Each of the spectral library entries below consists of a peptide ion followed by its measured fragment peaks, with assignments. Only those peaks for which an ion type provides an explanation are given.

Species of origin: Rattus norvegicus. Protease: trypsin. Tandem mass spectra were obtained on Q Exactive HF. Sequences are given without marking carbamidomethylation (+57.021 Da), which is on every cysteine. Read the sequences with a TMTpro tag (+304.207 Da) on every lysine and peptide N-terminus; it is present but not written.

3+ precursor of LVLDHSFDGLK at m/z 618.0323
110.071; 999 <Imm-H>
120.081; 300 <Imm-F>
225.098; 76 <internal HS>
253.093; 40 <internal DH>
305.215; 127 <tag ion>
390.304; 43 <a1>
418.298; 208 <b1>
451.320; 416 <y1>
517.367; 215 <b2>
564.404; 118 <y2>
621.426; 292 <y3>
630.451; 128 <b3>
736.453; 224 <y4>
745.478; 935 <b4>
854.542; 102 <a5>
882.537; 245 <b5>
883.522; 191 <y5>
941.574; 85 <a6>
951.558; 185 <b6-H2O>
969.569; 180 <b6>
970.553; 161 <y6>
1107.613; 52 <y7>
1213.653; 45 <b8-H2O>
1231.664; 140 <b8>
1288.686; 96 <b9>
How sure: 99%

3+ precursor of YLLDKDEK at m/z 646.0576
305.215; 682 <tag ion>
440.283; 302 <a1>
451.320; 832 <y1>
468.278; 618 <b1>
580.361; 999 <y2>
694.446; 256 <b3>
695.390; 226 <y3>
809.473; 875 <b4>
1127.689; 483 <y4>
1355.803; 777 <y6>
1468.886; 408 <y7>
How sure: 99%

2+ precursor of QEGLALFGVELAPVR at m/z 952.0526
120.081; 345 <Imm-F>
175.119; 327 <y1>
305.214; 253 <tag ion>
354.214; 303 <y3-NH3>
371.240; 245 <y3>
405.278; 141 <a1>
433.273; 503 <b1>
442.277; 152 <y4>
555.362; 464 <y5>
562.316; 339 <b2>
619.337; 226 <b3>
684.406; 146 <y6>
704.431; 178 <a4>
732.422; 438 <b4>
803.458; 657 <b5>
840.495; 370 <y8>
916.543; 508 <b6>
943.047; 174 <parent-H2O++>
987.564; 452 <y9>
1063.611; 326 <b7>
1100.648; 420 <y10>
1120.633; 214 <b8>
1171.684; 620 <y11>
1219.703; 146 <b9>
1284.770; 170 <y12>
1341.790; 999 <y13>
1348.745; 249 <b10>
1461.830; 151 <b11>
1470.832; 765 <y14>
1532.865; 150 <b12>
How sure: 99%